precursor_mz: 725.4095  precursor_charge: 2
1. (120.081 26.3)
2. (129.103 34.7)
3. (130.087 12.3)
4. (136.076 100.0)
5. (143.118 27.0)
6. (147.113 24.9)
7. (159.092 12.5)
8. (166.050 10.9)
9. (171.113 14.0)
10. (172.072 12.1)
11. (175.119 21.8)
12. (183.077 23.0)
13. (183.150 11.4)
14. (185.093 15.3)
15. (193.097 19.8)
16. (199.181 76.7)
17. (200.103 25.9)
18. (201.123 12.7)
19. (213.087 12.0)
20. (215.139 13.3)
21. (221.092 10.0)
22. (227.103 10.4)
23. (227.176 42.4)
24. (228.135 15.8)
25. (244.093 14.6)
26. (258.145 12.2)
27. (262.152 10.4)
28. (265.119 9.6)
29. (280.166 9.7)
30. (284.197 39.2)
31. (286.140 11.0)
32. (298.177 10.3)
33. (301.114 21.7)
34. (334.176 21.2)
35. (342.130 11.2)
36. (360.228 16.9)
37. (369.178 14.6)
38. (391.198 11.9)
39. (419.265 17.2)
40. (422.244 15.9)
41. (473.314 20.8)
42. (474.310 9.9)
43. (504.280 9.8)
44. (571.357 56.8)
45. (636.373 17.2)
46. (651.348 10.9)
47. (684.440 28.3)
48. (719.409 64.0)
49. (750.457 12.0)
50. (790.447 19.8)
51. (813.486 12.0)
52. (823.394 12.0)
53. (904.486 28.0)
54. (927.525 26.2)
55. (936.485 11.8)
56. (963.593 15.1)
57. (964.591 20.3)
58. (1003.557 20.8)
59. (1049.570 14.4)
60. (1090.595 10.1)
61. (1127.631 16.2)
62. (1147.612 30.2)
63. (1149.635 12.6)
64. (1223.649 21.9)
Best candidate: ILGYVNAPSLFQK
Chance of being right: 0.99
Formula: C69H108N16O18 | Monoisotopic mass: 1448.8028 Da | Precursor mass error: +1.2 ppm | Intensity explained: 44% | Bond coverage: 8 of 12 | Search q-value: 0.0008 | Residues whose order the peaks leave open: P8-L10, F11-Q12
Explained peaks: 120.081 F immonium; 129.103 y1-H2O; 130.087 y1-NH3; 136.076 Y immonium; 147.113 y1; 199.181 a2; 227.176 b2; 258.145 y2-NH3; 280.166 PSL-H2O internal; 284.197 b3; 298.177 PSL internal; 334.176 LGY internal; 422.244 y3; 719.409 y6; 790.447 y7; 904.486 y8; 1003.557 y9; 1223.649 y11

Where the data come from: Sample details: organism: Clostridium kluyveri-dominated enrichment culture; material: cell pellet; medium: mineral medium. Proteolysis was carried out with trypsin. The peptide ions were fragmented by HCD; the mass spectrometer was Q Exactive.